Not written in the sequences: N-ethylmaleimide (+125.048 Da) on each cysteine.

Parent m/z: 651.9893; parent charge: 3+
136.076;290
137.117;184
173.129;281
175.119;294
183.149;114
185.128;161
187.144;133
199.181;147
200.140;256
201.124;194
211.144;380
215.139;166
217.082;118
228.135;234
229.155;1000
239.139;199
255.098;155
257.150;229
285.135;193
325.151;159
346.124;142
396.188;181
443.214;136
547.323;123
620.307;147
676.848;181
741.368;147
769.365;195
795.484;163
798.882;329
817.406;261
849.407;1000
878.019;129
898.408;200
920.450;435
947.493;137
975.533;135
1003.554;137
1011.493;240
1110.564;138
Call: (+42.01)-TLTDELEVIEGM(+15.99)KFDR
Est. probability: 75%
Neutral mass: 1952.946 Da
Peaks accounted for:
- 229.155: a2
- 849.407: y14²⁺
- 798.882: y13²⁺
- 175.119: y1
- 817.406: y14-CH4SO²⁺
- 1011.493: y8
- 257.150: b2
- 898.408: y7
- 239.139: b2-H2O
- 769.365: y6
- 676.848: y11²⁺
- 215.139: int. LT
- 741.368: y12²⁺
- 620.307: y10²⁺
- 346.124: int. TDE
- 1110.564: y9
- 947.493: y8-CH4SO
- 187.144: int. LT-CO
- 217.082: int. TD

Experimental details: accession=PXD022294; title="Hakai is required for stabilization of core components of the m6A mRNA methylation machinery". The biological material was derived from Drosophila melanogaster. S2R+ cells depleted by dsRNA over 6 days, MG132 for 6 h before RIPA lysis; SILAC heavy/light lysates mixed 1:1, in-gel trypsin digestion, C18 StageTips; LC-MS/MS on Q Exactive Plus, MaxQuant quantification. The sample: strain: S2R+; material: cells; silac mix: Hakai knockdown (heavy) vs lacZ control knockdown (light), forward. The proteins had been digested by trypsin. The mass spectrometer used was Q Exactive Plus, with HCD as the fragmentation method.